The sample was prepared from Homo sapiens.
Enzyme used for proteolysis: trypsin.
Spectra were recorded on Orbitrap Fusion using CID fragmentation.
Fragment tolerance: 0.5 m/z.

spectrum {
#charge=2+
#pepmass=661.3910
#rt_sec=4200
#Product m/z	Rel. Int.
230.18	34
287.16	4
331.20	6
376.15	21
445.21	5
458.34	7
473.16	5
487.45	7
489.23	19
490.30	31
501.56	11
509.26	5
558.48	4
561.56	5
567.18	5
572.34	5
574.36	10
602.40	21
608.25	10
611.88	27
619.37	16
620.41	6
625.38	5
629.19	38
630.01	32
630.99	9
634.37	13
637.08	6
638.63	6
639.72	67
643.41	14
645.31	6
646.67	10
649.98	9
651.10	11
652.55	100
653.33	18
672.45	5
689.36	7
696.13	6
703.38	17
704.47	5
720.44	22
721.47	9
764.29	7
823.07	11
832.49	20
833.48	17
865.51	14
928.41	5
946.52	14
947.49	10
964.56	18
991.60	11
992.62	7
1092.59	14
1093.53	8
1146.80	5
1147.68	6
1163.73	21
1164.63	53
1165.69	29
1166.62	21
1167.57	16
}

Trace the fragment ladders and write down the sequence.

At charge 2+, a precursor m/z of 661.3910 gives a neutral mass of 1320.767 Da.

Start at 19.018 (water plus a proton) and follow the y series from the C-terminus:
y1 376.15: +357.13 = K(+229.16)
y2 490.30: +114.15 = N
y3 619.37: +129.07 = E
y4 720.44: +101.07 = T
y5 833.48: +113.04 = L/I
y7 991.60: +158.12 = perhaps A + S, or G + T (order unknown)
Mass difference, last y ion to MH+: 330.17 = T with the terminal +229.16

We read the b series from the N-terminus, starting from a proton (1.007):
b1 331.20: +330.19 = T with the terminal +229.16
b3 489.23: +158.03 = perhaps A + S, or G + T (order unknown)
b4 602.40: +113.17 = L/I
b5 703.38: +100.98 = T
b6 832.49: +129.11 = E
b7 946.52: +114.03 = N
Step from the last b ion to MH+ less water: 357.24 = K(+229.16)

Reading, N- to C-terminus: (tmt)-T[158.03]LTENK(tmt) (unresolved stretches are given as masses). L is written for L/I.

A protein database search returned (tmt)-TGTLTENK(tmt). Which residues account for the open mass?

Gap 158.03 -> GT (158.069)
Calculated mass 1320.765 Da; observed 1320.767 Da.

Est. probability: 99%
Peaks accounted for:
y1 376.15
y2 490.30
y3 619.37
y4 720.44
y5 833.48
y7 991.60
b1 331.20
b3 489.23
b4 602.40
b5 703.38
b6 832.49
b7 946.52
b7-H2O 928.41
a4 574.36
p-H2O++ 652.55
y3 13C 620.41
b5 13C 704.47
y4 13C 721.47
b7 13C 947.49
y7 13C 992.62